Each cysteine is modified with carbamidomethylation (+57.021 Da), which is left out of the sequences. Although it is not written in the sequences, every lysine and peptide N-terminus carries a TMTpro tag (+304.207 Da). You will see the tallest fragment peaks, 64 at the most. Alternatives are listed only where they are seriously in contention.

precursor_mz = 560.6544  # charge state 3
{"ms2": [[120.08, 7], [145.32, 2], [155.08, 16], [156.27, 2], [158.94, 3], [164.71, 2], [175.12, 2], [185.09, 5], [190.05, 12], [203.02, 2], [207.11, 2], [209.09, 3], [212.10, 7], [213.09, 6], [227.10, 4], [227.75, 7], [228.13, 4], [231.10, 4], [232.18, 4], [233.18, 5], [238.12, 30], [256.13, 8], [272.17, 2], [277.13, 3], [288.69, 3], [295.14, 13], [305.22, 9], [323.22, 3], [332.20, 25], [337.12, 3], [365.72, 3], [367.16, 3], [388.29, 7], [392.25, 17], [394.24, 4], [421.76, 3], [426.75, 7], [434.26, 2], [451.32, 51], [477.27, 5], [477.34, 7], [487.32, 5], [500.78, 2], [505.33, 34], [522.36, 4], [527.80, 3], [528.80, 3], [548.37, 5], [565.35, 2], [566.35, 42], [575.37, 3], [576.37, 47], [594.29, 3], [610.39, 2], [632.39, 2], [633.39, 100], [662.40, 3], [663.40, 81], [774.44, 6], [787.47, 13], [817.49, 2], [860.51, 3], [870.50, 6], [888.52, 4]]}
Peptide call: SLAGPGTEPDK [99%]
Precursor error: +1.6 ppm
Explained intensity: 79%
Backbone bonds with an ion: 9 of 10
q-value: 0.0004
Protein match: Dynamin-binding protein (DNMBP, Q6XZF7)
Position in protein: 562-572
Taxon: Homo sapiens
Observed mass: 1678.941 Da
Order taken from the database: P5-G6
Fragment matches:
* 633.39 = b4
* 663.40 = y3
* 451.32 = y1
* 576.37 = b3
* 566.35 = y2
* 505.33 = b2
* 238.12 = PGT-H2O internal
* 332.20 = y3^2+
* 392.25 = b1
* 155.08 = GP internal
* 787.47 = b6
* 305.22 = whole tag
* 256.13 = PGT internal
* 477.34 = a2
* 212.10 = GPG internal
* 213.09 = PD internal
* 870.50 = b7-H2O
* 774.44 = y4-H2O
* 548.37 = a3
* 487.32 = b2-H2O
* 185.09 = PD-CO internal
* 227.10 = EP internal
* 888.52 = b7
* 231.10 = TE internal
* 209.09 = EP-H2O internal
* 860.51 = a7

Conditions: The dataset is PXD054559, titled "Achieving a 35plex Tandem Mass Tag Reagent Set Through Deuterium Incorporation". Sampled organism(s): Homo sapiens. Sample conditions: material: cells. Enzyme used for proteolysis: trypsin. Note that fragmentation was by HCD.